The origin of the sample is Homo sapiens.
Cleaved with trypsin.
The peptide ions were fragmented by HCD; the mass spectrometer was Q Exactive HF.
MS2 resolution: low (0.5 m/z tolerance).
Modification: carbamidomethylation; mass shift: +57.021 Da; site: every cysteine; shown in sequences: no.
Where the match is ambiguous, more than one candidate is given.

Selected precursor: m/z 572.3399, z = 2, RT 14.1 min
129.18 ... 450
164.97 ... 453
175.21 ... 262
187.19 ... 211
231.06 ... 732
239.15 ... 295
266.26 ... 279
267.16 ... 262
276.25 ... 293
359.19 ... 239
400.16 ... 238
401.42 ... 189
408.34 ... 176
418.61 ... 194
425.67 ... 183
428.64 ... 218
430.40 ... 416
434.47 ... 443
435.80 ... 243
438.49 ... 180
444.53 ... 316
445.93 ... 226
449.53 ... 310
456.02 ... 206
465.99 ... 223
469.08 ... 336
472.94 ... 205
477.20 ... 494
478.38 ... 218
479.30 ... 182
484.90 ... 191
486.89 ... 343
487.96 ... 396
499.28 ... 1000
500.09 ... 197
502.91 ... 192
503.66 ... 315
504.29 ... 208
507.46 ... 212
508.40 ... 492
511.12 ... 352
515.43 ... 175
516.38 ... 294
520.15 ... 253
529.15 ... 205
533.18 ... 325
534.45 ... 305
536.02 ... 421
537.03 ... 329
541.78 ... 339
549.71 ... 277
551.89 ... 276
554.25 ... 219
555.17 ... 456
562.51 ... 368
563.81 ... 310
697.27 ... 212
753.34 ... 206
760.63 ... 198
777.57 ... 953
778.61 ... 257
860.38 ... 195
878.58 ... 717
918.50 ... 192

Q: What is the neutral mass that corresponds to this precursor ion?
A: A neutral mass of 1142.665 Da follows from (m/z − 1.00728) × 2.

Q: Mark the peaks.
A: 175.21 -> y1+; 266.26 -> b2+; 430.40 -> y4+; 508.40 -> y9++; 563.81 -> precursor-H2O++; 777.57 -> y7+; 778.61 -> y7+ 13C; 878.58 -> y8+

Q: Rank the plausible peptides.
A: KHTPLHLAAR (98%)

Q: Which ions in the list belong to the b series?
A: b2.

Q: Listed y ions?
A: y1, y4, y7, y8 and y9.